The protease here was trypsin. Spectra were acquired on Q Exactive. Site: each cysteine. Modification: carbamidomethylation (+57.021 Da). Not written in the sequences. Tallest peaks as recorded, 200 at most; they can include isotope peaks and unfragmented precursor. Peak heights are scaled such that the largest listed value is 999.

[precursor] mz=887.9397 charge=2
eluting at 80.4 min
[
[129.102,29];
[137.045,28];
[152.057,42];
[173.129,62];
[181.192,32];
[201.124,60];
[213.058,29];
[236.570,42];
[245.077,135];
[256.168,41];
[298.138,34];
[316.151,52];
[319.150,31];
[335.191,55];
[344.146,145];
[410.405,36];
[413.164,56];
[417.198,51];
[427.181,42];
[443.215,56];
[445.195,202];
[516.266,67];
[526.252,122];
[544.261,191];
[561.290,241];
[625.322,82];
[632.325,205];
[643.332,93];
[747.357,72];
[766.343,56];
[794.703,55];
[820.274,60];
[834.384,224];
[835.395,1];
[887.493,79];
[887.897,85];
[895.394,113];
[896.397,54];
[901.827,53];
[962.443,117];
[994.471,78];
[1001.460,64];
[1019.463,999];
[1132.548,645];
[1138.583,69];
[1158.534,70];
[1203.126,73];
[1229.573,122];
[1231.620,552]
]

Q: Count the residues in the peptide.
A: 17 residues in total.

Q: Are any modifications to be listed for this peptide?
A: None.

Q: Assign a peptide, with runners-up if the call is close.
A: SIDEVVIGQSDAPESTK
Estimated confidence: high

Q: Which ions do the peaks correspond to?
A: 129.102 [y1-H2O+] | 173.129 [a2+] | 201.124 [b2+] | 245.077 [DE internal] | 298.138 [b3-H2O+] | 316.151 [b3+] | 335.191 [y3+] | 344.146 [DEV internal] | 417.198 [a4+] | 427.181 [b4-H2O+] | 443.215 [DEVV internal] | 445.195 [b4+] | 516.266 [a5+] | 526.252 [b5-H2O+] | 544.261 [b5+] | 561.290 [y5+] | 625.322 [b6-H2O+] | 632.325 [y6+] | 643.332 [b6+] | 747.357 [y7+] | 834.384 [y8+] | 835.395 [y8+ 13C] | 962.443 [y9+] | 1001.460 [y10-H2O+] | 1019.463 [y10+] | 1132.548 [y11+] | 1231.620 [y12+]